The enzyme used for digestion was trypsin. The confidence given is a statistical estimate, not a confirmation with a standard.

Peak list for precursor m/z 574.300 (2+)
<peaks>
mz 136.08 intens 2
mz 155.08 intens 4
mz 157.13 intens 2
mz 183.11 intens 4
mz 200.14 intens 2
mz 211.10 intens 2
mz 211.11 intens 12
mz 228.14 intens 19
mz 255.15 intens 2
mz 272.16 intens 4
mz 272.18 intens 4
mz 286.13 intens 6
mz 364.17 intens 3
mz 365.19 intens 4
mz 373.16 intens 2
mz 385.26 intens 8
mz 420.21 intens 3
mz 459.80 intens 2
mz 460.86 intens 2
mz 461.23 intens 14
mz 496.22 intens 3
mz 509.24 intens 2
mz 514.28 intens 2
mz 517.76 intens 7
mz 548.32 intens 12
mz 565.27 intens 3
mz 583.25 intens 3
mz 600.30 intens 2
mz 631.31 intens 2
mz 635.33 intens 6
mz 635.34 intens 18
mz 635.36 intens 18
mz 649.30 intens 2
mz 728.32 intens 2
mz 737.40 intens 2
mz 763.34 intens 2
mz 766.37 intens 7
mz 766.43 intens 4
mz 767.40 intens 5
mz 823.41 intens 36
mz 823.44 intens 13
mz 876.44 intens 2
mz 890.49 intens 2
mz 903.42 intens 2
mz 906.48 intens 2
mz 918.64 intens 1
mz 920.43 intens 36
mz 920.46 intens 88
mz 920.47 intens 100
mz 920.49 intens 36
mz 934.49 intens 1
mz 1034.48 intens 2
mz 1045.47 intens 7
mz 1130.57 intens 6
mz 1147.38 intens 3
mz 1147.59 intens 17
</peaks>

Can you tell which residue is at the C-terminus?
Arginine (R)

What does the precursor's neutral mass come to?
M = (m/z − 1.00728) × 2 = 1146.585 Da.

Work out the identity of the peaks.
imm. Y 136.08
internal PG 155.08
a2 200.14
b2-NH3 211.11
b2 228.14
y2-NH3 255.15
internal PGMS 373.16
y3 385.26
b5-NH3 496.22
y9-NH3^2+ 509.24
y9^2+ 517.76
y4 548.32
b6-NH3 583.25
y5 635.34
internal PGMSYL 649.30
b7 763.34
y7 823.41
b8 876.44
y8-NH3 903.42
y8 920.47
prec 1147.59

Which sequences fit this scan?
LNPGMSYLPR
Estimated confidence: 0.99
Competing matches: none in contention

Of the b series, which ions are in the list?
b2, b7 and b8.

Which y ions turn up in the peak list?
y3, y4, y5, y7, y8 and y9.

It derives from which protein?
Sodium/potassium-transporting ATPase subunit beta-3 (D915_001356, A0A4E0S2L7), residues 80 to 89.

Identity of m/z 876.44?
The peak at m/z 876.44 belongs to b8, i.e. the first 8 residues (LNPGMSYL), charge 1+.